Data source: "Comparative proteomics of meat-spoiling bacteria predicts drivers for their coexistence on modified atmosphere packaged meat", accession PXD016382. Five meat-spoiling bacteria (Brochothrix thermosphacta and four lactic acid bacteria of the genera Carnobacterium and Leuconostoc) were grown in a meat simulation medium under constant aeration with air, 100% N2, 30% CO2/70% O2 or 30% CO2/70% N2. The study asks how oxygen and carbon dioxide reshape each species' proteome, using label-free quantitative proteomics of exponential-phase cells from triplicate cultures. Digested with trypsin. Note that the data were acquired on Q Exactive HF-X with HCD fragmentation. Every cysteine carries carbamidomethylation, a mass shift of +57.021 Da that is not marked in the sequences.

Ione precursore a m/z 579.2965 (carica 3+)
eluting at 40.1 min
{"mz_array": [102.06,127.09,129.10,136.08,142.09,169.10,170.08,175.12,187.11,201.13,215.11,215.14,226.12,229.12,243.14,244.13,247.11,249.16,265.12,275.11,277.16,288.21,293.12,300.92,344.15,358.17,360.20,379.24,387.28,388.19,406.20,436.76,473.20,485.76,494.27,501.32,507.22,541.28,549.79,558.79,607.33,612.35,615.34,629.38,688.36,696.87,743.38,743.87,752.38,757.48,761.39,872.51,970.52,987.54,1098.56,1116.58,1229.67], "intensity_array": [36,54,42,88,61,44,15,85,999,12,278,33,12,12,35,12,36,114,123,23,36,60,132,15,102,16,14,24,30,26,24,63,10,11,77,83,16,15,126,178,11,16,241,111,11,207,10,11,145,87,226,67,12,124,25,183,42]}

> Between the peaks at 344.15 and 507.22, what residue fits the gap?
The spacing comes out at 163.07. That corresponds to tyrosine (Y), residue mass 163.06.

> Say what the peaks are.
102.06: immonium E, 136.08: immonium Y, 175.12: y1, 187.11: a2, 201.13: internal VE-CO, 215.11: b2, 215.14: internal IE-CO, 229.12: internal VE, 243.14: internal IE, 244.13: internal DK, 249.16: internal YI-CO, 265.12: internal EY-CO, 275.11: internal EY-H2O, 277.16: internal YI, 288.21: y2, 293.12: internal EY, 344.15: b3, 358.17: internal IED, 379.24: y6 2+, 387.28: y3, 388.19: internal EYI-H2O, 406.20: internal EYI, 436.76: y7 2+, 473.20: internal IEDD, 485.76: y8-NH3 2+, 494.27: y8 2+, 501.32: y4, 507.22: b4, 549.79: y9-H2O 2+, 558.79: y9 2+, 612.35: y5-NH3, 615.34: y10 2+, 629.38: y5, 688.36: y11-NH3 2+, 696.87: y11 2+, 752.38: y12-H2O 2+, 757.48: y6, 761.39: y12 2+, 872.51: y7, 970.52: y8-NH3, 987.54: y8, 1098.56: y9-H2O, 1116.58: y9, 1229.67: y10

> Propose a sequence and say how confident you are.
DVEYIEDDKQNVIR (confident, 99%)

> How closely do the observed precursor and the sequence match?
The error is +14.5 ppm relative to the theoretical m/z of 579.2881.